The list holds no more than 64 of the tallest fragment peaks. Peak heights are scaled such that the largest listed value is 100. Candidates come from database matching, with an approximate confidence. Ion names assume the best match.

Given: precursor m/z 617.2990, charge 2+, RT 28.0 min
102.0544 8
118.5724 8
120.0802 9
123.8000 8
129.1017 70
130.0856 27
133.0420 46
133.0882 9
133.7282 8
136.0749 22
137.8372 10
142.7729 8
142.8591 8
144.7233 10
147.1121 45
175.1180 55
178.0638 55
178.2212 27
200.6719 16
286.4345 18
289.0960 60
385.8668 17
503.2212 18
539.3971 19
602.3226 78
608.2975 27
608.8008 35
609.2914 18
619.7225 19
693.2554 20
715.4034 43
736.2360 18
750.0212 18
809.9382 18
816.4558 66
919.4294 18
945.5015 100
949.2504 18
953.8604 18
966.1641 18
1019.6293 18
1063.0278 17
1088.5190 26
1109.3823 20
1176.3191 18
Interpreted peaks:
y1: 175.1180
y5: 602.3226
y6: 715.4034
y7: 816.4558
y8: 945.5015
b2: 289.0960
a1: 133.0420
precursor-18^2: 608.2975
imm(E): 102.0544
precursor-18^2 iso1: 608.8008
Likeliest peptide: C(+57.02)QETIANLER
Estimated confidence: 99%
Molecular formula: C49H84N16O19S
Theoretical neutral mass: 1232.5819 Da
Matched intensity: 43%
Neutral mass: 1232.583 Da
Order not fixed by the main ion series: C1-Q2, A6-E9

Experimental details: The sample: run type: standard. The fragmentation method was HCD. Material: synthetic peptides.